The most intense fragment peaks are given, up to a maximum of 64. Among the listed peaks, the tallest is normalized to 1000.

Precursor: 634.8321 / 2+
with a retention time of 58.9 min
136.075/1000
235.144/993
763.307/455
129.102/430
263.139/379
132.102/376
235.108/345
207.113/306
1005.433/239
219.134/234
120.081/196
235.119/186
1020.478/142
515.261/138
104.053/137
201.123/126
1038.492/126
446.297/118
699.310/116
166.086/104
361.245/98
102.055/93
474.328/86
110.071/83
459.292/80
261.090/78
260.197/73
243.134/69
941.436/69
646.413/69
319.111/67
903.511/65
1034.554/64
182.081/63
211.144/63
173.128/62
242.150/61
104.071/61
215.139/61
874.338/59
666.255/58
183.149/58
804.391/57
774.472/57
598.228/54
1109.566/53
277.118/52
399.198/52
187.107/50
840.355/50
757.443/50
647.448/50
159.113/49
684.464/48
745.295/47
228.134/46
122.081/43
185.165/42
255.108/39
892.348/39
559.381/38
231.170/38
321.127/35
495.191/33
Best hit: YAMEQSIKSVL, near certain
Modifications: none | Elemental formula: C56H93N13O18S | Calculated monoisotopic mass: 1267.6482 Da | Protein match: Poly(U)-binding-splicing factor PUF60 (PUF60, Q9UHX1) | Location: 73-83 | Precursor neutral mass: 1267.650 Da
Assigned peaks: 136.075 Y immonium, 132.102 y(1), 235.108 b(2), 207.113 a(2), 1020.478 b(9)-H2O, 104.053 M immonium, 1038.492 b(9), 446.297 y(4), 102.055 E immonium, 646.413 y(6), 903.511 y(8), 1034.554 y(9), 774.472 y(7), 757.443 y(7)-NH3, 559.381 y(5), 231.170 y(2), 495.191 b(4)

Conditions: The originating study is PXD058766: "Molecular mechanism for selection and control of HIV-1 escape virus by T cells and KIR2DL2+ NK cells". Organisms in this study: Homo sapiens and Human immunodeficiency virus 1. Recorded for this sample: strain: CD4.221-C*12:02; material: B lymphoblastoid cells; treatment: HIV-1 NL4-3 PolV472A infection; genotype: virus Pol V472A mutant; time: 3 days post infection; extract: HLA class I peptides (W6/32 immunoprecipitation); fraction: odd fraction pool. No protease step here; the peptides were measured undigested. The data come from Q Exactive HF.